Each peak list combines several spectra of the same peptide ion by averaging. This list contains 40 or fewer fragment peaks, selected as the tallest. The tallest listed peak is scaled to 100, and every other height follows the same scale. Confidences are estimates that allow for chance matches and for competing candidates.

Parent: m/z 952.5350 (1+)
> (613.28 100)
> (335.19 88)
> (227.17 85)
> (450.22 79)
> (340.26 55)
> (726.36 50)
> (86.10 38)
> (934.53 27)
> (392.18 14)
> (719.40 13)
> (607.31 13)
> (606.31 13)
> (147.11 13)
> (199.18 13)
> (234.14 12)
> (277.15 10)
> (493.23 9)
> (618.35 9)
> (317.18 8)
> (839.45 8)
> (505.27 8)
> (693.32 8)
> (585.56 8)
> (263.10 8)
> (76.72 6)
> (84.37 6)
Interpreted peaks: 86.10 -> L/I immonium | 147.11 -> y_1 | 199.18 -> a_2 | 227.17 -> b_2 | 234.14 -> y_2 | 277.15 -> IY internal | 317.18 -> y_3-H2O | 335.19 -> y_3 | 340.26 -> b_3 | 392.18 -> IYD internal | 450.22 -> y_4 | 493.23 -> IYDT internal | 505.27 -> LIYD internal | 613.28 -> y_5 | 618.35 -> b_5 | 719.40 -> b_6 | 726.36 -> y_6 | 839.45 -> y_7 | 934.53 -> parent-H2O
Peptide candidates:
  LLIYDTSK, almost certain, 99%
Modified residues: none | Chemical formula: C44H73N9O14 | Matched intensity: 91% | Cleavages seen: 7 of 7 | Residues the ladder does not order: none

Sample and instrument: Ions fragmented via HCD.